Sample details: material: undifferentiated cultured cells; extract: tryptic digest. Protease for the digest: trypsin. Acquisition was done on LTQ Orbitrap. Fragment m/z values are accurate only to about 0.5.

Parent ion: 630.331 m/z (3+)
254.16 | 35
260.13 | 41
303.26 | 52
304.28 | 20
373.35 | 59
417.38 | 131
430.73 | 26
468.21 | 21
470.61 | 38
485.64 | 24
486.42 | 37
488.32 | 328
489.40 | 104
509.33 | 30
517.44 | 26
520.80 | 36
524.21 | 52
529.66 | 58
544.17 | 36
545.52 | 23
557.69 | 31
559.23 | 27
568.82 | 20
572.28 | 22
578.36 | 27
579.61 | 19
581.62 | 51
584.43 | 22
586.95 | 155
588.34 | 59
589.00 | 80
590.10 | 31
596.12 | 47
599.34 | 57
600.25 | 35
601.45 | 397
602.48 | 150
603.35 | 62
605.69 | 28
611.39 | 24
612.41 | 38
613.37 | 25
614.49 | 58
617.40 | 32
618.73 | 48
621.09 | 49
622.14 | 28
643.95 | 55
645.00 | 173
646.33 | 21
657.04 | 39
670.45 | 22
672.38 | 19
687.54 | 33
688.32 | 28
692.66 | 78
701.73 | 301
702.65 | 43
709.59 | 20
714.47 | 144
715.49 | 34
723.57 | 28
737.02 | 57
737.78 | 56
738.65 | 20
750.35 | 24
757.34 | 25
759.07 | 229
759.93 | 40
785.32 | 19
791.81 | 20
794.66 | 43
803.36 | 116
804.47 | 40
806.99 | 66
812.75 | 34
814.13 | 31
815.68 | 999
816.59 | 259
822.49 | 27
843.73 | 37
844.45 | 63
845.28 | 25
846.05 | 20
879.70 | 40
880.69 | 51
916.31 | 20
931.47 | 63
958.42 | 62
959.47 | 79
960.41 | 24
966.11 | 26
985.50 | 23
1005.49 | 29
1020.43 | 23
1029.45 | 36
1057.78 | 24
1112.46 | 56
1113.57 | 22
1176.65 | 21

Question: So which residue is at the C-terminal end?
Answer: Arginine (R)

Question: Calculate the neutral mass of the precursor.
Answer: It comes to 1887.971 Da, via (m/z − 1.00728) × 3.

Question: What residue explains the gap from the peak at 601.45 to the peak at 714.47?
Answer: Measured gap 113.02 versus residue mass 113.08: a match to leucine or isoleucine (L/I).

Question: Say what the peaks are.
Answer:
y2 +QR: 303.26
y3 +N: 417.38
y5 +IA: 601.45
y6 +I: 714.47
y13^2: 759.07
y14^2 +L: 815.68
y15^3 +K: 586.95
b2 +MK: 260.13
b3 +L: 373.35
b7: 803.36
b8 +K: 931.47
b11^2 +DEI: 645.00
y4 or b4: 488.32
y12^2 or b12^2: 701.73
y5 iso1: 602.48
y6 iso1: 715.49
b7 iso1: 804.47

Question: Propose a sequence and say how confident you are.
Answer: MKLDDSIKDEIIANQR
Assignment confidence: 0.99

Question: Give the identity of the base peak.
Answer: The ion y14^2 accounts for m/z 815.68: the last 14 residues (LDDSIKDEIIANQR), charge 2+.

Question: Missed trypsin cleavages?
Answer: It contains 2, located after K2 and K8.

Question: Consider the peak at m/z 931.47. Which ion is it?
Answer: Peak m/z 931.47 -> b8: the first 8 residues (MKLDDSIK), charge 1+.